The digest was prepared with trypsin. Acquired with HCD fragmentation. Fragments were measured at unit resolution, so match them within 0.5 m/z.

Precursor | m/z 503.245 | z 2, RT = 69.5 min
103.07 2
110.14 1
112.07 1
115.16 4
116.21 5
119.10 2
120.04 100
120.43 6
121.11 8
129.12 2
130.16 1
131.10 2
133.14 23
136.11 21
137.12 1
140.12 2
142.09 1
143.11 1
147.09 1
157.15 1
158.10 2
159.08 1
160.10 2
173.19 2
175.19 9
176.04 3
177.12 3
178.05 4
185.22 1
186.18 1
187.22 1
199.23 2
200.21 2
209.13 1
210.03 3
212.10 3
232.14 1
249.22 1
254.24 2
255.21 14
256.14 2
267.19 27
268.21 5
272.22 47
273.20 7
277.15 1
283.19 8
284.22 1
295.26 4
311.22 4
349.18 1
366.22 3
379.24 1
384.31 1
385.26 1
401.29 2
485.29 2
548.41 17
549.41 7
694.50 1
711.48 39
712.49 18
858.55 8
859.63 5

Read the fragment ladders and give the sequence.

Taking the precursor at m/z 503.245 with its charge of 2+, we get a neutral mass of 1004.475 Da.

Series: y; read from: C-terminus; start: water plus a proton (19.018):
y1 175.19: +156.17 = R
y2 272.22: +97.03 = P
y3 401.29: +129.07 = E
y4 548.41: +147.12 = F
y5 711.48: +163.07 = Y
y6 858.55: +147.07 = F
From: last y ion; to: whole peptide (MH+); difference: 146.93 = F

The matching sequence is FFYFEPR, which has a calculated mass of 1004.476 Da.

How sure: 0.99
What each peak is:
272.22,y2
711.48,y5
267.19,a2
136.11,Imm-Y
712.49,y5 iso1
548.41,y4
255.21,y2-NH3
175.19,y1
858.55,y6
549.41,y4 iso1
859.63,y6 iso1
295.26,b2
158.10,y1-NH3
401.29,y3